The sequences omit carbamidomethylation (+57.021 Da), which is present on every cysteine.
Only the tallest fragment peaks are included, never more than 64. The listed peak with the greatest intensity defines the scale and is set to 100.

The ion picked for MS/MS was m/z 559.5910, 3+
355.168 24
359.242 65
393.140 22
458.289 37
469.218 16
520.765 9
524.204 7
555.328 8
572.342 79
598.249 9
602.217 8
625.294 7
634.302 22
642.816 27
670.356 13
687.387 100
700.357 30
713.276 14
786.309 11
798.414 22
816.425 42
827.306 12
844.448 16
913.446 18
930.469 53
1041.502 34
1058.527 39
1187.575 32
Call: DYNPEQNEDNVLAR (99%)
Formula: C69H105N21O28
Precursor error: +4.4 ppm
Explained intensity: 69%
Bond coverage: 7 of 13
Precursor neutral mass: 1675.751 Da
Stretches of unproven order: D1-N3, D9-V11, L12-R14
Peaks accounted for: {"359.242": "y3", "687.387": "y6", "816.425": "y7", "930.469": "y8", "1058.527": "y9", "1187.575": "y10", "642.816": "y11^2", "393.140": "b3", "555.328": "y5-17", "670.356": "y6-17", "798.414": "y7-18", "913.446": "y8-17", "1041.502": "y9-17", "520.765": "y9-18^2", "634.302": "y11-17^2", "602.217": "b5-17", "598.249": "internal PEQNE", "713.276": "internal PEQNED"}

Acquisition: Species: Arabidopsis thaliana. The sample was digested using trypsin. The mass spectrometer used for acquisition was Q Exactive.